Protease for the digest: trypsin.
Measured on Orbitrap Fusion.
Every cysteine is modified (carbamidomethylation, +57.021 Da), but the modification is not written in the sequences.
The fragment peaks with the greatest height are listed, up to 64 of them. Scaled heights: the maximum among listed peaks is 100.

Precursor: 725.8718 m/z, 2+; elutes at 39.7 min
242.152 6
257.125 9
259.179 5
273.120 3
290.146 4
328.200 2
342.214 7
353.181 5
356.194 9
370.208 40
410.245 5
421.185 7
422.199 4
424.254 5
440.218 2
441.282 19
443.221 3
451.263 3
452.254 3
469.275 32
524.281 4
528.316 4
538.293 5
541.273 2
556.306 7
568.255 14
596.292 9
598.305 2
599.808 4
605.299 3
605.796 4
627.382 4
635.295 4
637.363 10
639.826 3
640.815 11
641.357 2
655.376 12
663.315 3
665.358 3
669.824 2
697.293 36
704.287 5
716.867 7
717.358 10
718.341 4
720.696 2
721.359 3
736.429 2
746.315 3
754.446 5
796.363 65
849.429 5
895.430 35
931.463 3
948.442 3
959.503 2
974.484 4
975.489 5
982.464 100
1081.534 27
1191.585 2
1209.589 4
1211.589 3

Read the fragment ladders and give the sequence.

With a charge of 2+, the precursor at m/z 725.8718 amounts to 1449.729 Da as a neutral molecule.

y ions, from the C-terminus, starting at water plus a proton (19.018):
y2 290.146: +271.128 = a gap consistent with D + R
y3 421.185: +131.039 = M
y4 568.255: +147.070 = F
y5 697.293: +129.038 = E
y6 796.363: +99.070 = V
y7 895.430: +99.067 = V
y8 982.464: +87.034 = S
y9 1081.534: +99.070 = V
y10 1209.589: +128.055 = Q
Remainder from the last y ion to MH+: 241.15 = a gap consistent with L/I + Q

Take a proton (1.007) as the start and read the b series from the N-terminus:
b? 242.152: +241.145 = a gap consistent with L/I + Q
b? 370.208: +128.056 = Q
b? 469.275: +99.067 = V
b? 556.306: +87.031 = S
b? 655.376: +99.070 = V
b? 754.446: +99.070 = V

Together the steps give [gap 241.145]QVSVVEFM[gap 271.128], with each open stretch written as its mass.

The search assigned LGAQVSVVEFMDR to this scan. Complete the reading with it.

241.145 Da is LGA, whose residues add up to 241.143.
271.128 Da is DR, whose residues add up to 271.128.
The whole peptide comes to 1449.729 Da, against 1449.729 measured.

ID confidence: 99%
Assigned peaks:
290.146,y2
421.185,y3
568.255,y4
697.293,y5
796.363,y6
895.430,y7
982.464,y8
1081.534,y9
541.273,y9++
1209.589,y10
605.299,y10++
640.815,y11++
242.152,b3
370.208,b4
469.275,b5
556.306,b6
655.376,b7
754.446,b8
273.120,y2-NH3
1191.585,y10-H2O
596.292,y10-H2O++
353.181,b4-NH3
451.263,b5-H2O
452.254,b5-NH3
538.293,b6-H2O
637.363,b7-H2O
736.429,b8-H2O
342.214,a4
441.282,a5
528.316,a6
627.382,a7
716.867,parent-H2O++
717.358,parent-NH3++
257.125,GAQ internal
356.194,GAQV internal
605.796,y10++ iso1